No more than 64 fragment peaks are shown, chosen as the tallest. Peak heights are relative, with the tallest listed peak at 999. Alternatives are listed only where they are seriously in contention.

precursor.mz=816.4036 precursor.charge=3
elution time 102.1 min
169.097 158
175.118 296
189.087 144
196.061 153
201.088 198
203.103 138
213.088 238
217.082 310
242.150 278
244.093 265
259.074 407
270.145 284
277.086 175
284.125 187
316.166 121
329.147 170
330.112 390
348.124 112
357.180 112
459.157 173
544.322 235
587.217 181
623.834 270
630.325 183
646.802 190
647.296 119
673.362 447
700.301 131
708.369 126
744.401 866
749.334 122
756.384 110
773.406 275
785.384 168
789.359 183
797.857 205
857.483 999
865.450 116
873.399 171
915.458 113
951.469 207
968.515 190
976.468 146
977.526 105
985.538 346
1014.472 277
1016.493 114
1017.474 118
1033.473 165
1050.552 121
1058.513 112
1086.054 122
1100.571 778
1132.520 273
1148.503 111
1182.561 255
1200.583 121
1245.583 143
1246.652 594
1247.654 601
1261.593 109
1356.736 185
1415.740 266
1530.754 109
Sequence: EM[+15.9949]AEQIAKDPAFN[+0.9840]QLAEQLQR, confident, 99%
PTMs: oxidation on M2 and deamidation on N13; Calculated mass: 2446.1798 Da; Precursor error: +3.7 ppm; Share of listed intensity explained: 64%; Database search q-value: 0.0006; Precursor neutral mass: 2446.189 Da; Residues whose order the peaks leave open: E1-M2, E4-I6, P10-A11, Q18-Q20
Assigned peaks:
  857.48 y7
  744.40 y6
  1100.57 y9
  1247.65 y10
  673.36 y5
  259.07 b2-H2O
  330.11 b3-H2O
  985.54 y8
  175.12 y1
  242.15 int(QI)
  1014.47 b9-H2O
  1415.74 y12
  244.09 int(N[+0.9840]Q)
  1182.56 b11-H2O
  213.09 b2-CH4SO
  544.32 y4
  201.09 int(AE)
  968.52 y8-NH3
  284.13 b3-CH4SO
  789.36 b7
  587.22 b5-H2O
  277.09 b2
  459.16 b4-H2O
  329.15 int(AEQ)
  169.10 int(PA)
  700.30 b6-H2O
  708.37 y12(2+)
  1086.05 y19(2+)
  1050.55 y18(2+)
  316.17 int(PAF)
  865.45 y15(2+)
  348.12 b3
  357.18 int(N[+0.9840]QL)
  1530.75 y13

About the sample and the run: Sampled organism(s): Arabidopsis thaliana. Recorded for this sample: material: seedlings; time: 8 days growth, 6 h biotin labelling; medium: liquid medium; extract: streptavidin-purified biotinylated proteins, on-bead trypsin digest. The proteins underwent trypsin digestion. The instrument in this experiment was Q Exactive Plus.